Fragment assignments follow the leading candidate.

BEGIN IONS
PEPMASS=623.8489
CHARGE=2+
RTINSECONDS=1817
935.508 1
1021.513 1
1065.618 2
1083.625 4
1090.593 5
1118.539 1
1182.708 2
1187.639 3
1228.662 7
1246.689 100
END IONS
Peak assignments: b9-NH3 = 935.51; b10 = 1065.62; y10 = 1090.59; precursor = 1246.69
Rank 1: RPAAERASLLY [0.60]
Measured neutral mass: 1245.683 Da

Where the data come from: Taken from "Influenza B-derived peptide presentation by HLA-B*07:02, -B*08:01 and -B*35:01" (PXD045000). This one is from Homo sapiens. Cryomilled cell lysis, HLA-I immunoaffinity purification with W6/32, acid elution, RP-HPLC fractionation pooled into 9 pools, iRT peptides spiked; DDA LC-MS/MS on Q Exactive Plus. Recorded for this sample: strain: C1R.B*07:02; material: B-lymphoblastoid cells; genotype: transfected with HLA-B*07:02; treatment: uninfected; extract: HLA class I peptides immunopurified with W6/32 antibody; fraction: pool 6. The workflow contained no protease digestion step.